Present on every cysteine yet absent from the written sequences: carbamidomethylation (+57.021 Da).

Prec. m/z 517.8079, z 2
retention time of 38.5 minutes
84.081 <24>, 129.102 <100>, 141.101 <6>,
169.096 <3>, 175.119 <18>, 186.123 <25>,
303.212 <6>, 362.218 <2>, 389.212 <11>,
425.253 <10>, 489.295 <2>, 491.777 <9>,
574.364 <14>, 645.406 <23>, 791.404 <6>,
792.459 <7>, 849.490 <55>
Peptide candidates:
1. GKGFAGTIKR 0.99
Chemical formula: C46H79N15O12 | Calculated mass: 1033.6033 Da | Matched intensity: 58% | Bond coverage: 7 of 9 | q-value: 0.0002 | Species: Pseudomonas putida | Stretches of unproven order: G6-I8
Interpreted peaks:
| m/z | ion |
|---|---|
| 84.08 | K-NH3 immonium |
| 169.10 | b2-NH3 |
| 175.12 | y1 |
| 186.12 | b2 |
| 303.21 | y2 |
| 425.25 | y8^2 |
| 489.30 | y9^2 |
| 574.36 | y5 |
| 645.41 | y6 |
| 792.46 | y7 |
| 849.49 | y8 |

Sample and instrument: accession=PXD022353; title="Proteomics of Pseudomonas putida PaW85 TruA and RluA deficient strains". This one is from Pseudomonas putida KT2440. Recorded for this sample: strain: PaW85 (KT2440 isogenic); material: whole cells; genotype: rluA deletion; medium: M9 glucose + casamino acids; time: mid-log phase. Digestion enzyme: trypsin. The mass spectrometer used for acquisition was LTQ Orbitrap XL.